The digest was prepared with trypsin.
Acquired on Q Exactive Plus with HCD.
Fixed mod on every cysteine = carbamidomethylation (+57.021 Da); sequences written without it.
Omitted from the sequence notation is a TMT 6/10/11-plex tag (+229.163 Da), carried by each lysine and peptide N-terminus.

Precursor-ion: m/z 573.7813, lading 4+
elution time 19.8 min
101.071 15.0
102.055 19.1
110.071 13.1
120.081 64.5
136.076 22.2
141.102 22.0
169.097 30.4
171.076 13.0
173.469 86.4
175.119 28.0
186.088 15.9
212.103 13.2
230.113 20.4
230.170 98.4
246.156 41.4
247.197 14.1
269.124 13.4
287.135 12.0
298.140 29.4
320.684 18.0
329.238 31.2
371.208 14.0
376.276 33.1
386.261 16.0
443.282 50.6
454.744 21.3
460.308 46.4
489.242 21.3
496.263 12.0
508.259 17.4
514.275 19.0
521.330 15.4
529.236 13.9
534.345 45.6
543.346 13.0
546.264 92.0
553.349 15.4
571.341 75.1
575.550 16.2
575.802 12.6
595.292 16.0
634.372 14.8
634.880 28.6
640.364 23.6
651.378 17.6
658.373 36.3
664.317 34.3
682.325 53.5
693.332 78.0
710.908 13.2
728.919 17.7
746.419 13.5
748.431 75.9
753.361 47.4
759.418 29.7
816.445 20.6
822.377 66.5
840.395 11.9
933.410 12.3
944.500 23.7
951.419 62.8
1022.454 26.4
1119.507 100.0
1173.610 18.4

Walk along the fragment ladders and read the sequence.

Taking the precursor at m/z 573.7813 with its charge of 4+, we get a neutral mass of 2291.096 Da.

The y series goes from the C-terminus, and its starting value is water plus a proton (19.018):
y1 175.119: +156.101 = R
y2 246.156: +71.037 = A
y4 489.242: +243.086 = a gap consistent with D + Q, or E + N, or G + W
y5 546.264: +57.022 = G
y6 693.332: +147.068 = F
y7 822.377: +129.045 = E
y8 951.419: +129.042 = E
y9 1022.454: +71.035 = A
y10 1119.507: +97.053 = P
How far from the last y ion to MH+? 1172.60 = an open gap

Reading the b ions from the N-terminus, with a proton (1.007) as the start:
b1 329.238: +328.231 = V with the terminal +229.16
b2 443.282: +114.044 = N
b3 571.341: +128.059 = Q
b4 658.373: +87.032 = S
b5 759.418: +101.045 = T
b6 816.445: +57.027 = G
b7 944.500: +128.055 = Q
b9 1173.610: +229.110 = a gap consistent with Q + T

Together the steps give VNQSTGQ[229.110 Da]PAEEFG[243.086 Da]AR, with each open stretch written as its mass.

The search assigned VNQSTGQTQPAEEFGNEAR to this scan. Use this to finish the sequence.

TQ accounts for the 229.110 gap (calc. 229.106).
NE accounts for the 243.086 gap (calc. 243.086).
Peptide mass: 2291.098 Da (calculated).

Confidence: 99%
Annotation: 101.071 -> Q immonium, 102.055 -> E immonium, 120.081 -> F immonium, 141.102 -> int(PA-CO), 169.097 -> int(PA), 175.119 -> y1, 186.088 -> int(GQ), 212.103 -> int(QT-H2O), 230.113 -> int(QT), 230.170 -> cleaved tag, 246.156 -> y2, 269.124 -> int(TGQ-H2O), 287.135 -> int(TGQ), 298.140 -> int(PAE), 329.238 -> b1, 443.282 -> b2, 489.242 -> y4, 529.236 -> y5-NH3, 543.346 -> a3, 546.264 -> y5, 571.341 -> b3, 640.364 -> b4-H2O, 658.373 -> b4, 693.332 -> y6, 759.418 -> b5, 816.445 -> b6, 822.377 -> y7, 933.410 -> y8-H2O, 944.500 -> b7, 951.419 -> y8, 1022.454 -> y9, 1119.507 -> y10, 1173.610 -> b9